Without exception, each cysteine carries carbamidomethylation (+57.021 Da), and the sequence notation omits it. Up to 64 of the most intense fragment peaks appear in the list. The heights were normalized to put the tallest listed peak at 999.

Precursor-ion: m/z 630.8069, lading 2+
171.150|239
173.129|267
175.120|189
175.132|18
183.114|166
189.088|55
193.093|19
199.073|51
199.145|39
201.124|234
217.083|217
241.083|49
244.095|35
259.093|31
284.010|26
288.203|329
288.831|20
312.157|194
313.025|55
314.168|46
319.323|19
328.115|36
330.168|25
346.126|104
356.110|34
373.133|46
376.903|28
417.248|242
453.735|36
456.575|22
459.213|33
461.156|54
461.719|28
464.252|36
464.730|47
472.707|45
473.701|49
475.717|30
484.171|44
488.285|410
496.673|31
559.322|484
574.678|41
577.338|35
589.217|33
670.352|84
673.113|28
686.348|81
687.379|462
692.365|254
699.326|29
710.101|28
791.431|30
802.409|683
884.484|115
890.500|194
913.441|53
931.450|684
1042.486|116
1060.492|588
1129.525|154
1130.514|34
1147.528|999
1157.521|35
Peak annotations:
* 175.120 = y1 +R
* 288.203 = y2 +L
* 417.248 = y3 +E
* 488.285 = y4 +A
* 559.322 = y5 +A
* 687.379 = y6 +Q
* 802.409 = y7 +D
* 931.450 = y8 +E
* 1060.492 = y9 +E
* 1147.528 = y10 +S
* 201.124 = b2 +IS
* 330.168 = b3 +E
* 459.213 = b4 +E
* 670.352 = y6-NH3
* 913.441 = y8-H2O
* 1042.486 = y9-H2O
* 1129.525 = y10-H2O
* 1130.514 = y10-NH3
* 183.114 = b2-H2O
* 312.157 = b3-H2O
* 173.129 = a2
* 189.088 = int SE-CO
* 199.073 = int SE-H2O
* 217.083 = int SE
* 241.083 = int EE-H2O
* 244.095 = int DQ
* 259.093 = int EE
* 328.115 = int SEE-H2O
* 346.126 = int SEE
* 461.156 = int SEED
Putative peptide: ISEEDQAAELR
Posterior probability: 99%
PTMs: none | Formula: C51H85N15O22 | Monoisotopic mass: 1259.5994 Da | Matched intensity: 79% | From protein: Eukaryotic translation initiation factor 3 subunit M (EIF3M, Q7L2H7) | Organism: Homo sapiens | Order not shown by the fragments: none

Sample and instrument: The biological source of the sample is Homo sapiens. Fragmentation type: HCD.